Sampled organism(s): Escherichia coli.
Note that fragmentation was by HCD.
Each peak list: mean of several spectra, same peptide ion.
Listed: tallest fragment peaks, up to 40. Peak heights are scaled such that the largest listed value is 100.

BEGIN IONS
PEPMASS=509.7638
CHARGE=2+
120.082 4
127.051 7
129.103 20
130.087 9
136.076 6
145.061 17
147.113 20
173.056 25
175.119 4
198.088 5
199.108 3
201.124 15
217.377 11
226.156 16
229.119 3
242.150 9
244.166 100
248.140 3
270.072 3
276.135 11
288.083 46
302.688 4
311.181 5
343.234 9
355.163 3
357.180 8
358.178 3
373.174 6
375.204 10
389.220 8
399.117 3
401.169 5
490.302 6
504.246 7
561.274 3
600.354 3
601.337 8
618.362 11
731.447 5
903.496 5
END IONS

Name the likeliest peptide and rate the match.
- N(+0.98)GDIQFVPK, probability 99%

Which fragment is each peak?
y1+ +K	147.113
y2+ +P	244.166
y3+ +V	343.234
y4+ +F	490.302
y5+ +Q	618.362
y6+ +I	731.447
y8+ +GD	903.496
b2+ +N(+0.98)G	173.056
b3+ +D	288.083
b4+ +I	401.169
y1-H2O+	129.103
y1-NH3+	130.087
y2-H2O+	226.156
y5-NH3+	601.337
b3-H2O+	270.072
a2+	145.061
a4+	373.174
DI-CO internal	201.124
DI internal	229.119
IQ internal	242.150
QF-CO internal	248.140
QF internal	276.135
DIQ internal	357.180
QFV internal	375.204
IQF internal	389.220
DIQF internal	504.246
Imm-F	120.082
DIQ internal isotope	358.178

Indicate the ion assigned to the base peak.
m/z 244.166 = y2+; the last 2 residues (PK), charge 1+.

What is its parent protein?
Valine--tRNA ligase (valS, P07118), residues 399 to 407.

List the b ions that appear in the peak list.
b2, b3 and b4.

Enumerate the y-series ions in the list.
y1, y2, y3, y4, y5, y6 and y8.